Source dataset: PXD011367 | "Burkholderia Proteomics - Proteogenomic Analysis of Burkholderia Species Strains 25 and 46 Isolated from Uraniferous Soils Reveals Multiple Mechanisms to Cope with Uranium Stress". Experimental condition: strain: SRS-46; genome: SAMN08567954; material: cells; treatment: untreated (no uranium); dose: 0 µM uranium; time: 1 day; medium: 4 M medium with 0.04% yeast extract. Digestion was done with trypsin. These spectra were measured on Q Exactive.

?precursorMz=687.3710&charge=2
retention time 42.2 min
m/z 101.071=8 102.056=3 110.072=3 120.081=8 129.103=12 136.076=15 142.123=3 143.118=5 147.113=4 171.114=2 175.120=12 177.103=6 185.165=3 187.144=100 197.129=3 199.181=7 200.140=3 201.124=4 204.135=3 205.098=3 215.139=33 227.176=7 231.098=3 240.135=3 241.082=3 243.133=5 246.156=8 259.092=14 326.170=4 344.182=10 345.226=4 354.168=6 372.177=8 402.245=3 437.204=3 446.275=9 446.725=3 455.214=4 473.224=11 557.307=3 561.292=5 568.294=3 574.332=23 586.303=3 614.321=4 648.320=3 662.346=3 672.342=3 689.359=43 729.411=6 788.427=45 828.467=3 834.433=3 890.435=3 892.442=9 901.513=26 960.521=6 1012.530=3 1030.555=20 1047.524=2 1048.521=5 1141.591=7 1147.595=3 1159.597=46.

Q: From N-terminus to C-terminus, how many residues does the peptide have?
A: A total of 12 residues.

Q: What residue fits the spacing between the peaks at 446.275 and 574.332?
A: Here the gap is 128.057, a match for glutamine (Q) with its residue mass of 128.059.

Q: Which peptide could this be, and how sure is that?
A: TIEELVDQTVAR
Match probability: 0.99
Close rivals: nothing close

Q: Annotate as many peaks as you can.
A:
101.071	immonium Q
102.056	immonium E
143.118	int VA-CO
171.114	int VA
175.120	y1+
187.144	a2+
197.129	b2-H2O+
201.124	int TV
215.139	b2+
231.098	int EE-CO
241.082	int EE-H2O
243.133	int IE
246.156	y2+
259.092	int EE
326.170	b3-H2O+
344.182	b3+
345.226	y3+
354.168	int IEE-H2O
372.177	int IEE
446.275	y4+
455.214	b4-H2O+
473.224	b4+
557.307	y5-NH3+
568.294	b5-H2O+
574.332	y5+
689.359	y6+
788.427	y7+
901.513	y8+
1030.555	y9+
1141.591	y10-H2O+
1159.597	y10+

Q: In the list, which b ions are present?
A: b2, b3 and b4.

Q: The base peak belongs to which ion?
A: The peak at m/z 187.144 comes from a2+, that is, the first 2 residues (TI), charge 1+, minus CO.